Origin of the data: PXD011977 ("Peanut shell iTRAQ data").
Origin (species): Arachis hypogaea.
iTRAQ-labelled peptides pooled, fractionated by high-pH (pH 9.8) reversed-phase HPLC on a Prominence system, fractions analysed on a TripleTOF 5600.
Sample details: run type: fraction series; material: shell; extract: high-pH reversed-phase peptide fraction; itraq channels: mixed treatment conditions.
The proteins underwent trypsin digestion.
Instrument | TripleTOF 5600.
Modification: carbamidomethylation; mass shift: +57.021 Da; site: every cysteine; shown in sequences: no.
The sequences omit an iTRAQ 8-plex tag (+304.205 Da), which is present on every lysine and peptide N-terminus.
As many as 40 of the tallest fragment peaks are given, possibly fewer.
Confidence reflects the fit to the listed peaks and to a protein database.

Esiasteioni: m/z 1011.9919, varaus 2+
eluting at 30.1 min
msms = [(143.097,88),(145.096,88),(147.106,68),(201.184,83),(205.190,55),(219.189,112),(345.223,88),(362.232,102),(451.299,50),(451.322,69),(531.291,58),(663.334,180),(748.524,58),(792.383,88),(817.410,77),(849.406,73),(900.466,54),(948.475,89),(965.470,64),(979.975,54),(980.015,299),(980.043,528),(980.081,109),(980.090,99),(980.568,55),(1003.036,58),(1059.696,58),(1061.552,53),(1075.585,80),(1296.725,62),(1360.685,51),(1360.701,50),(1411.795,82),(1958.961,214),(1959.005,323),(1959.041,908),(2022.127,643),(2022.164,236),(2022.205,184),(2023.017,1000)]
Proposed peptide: GWDEGVLGM[+15.9949]QVGEVAR - 90%
PTMs: oxidation on M9
Precursor error: -22.5 ppm
Share of listed intensity explained: 31%
Bonds covered: 8 of 15
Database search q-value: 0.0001
Neutral mass: 2021.969 Da
Annotated peaks:
345.22	y3
531.29	y5
1360.69	y13
362.23	b1
663.33	b3
792.38	b4
849.41	b5
948.48	b6
1061.55	b7
980.02	p-CH4SO(2+)
2023.02	p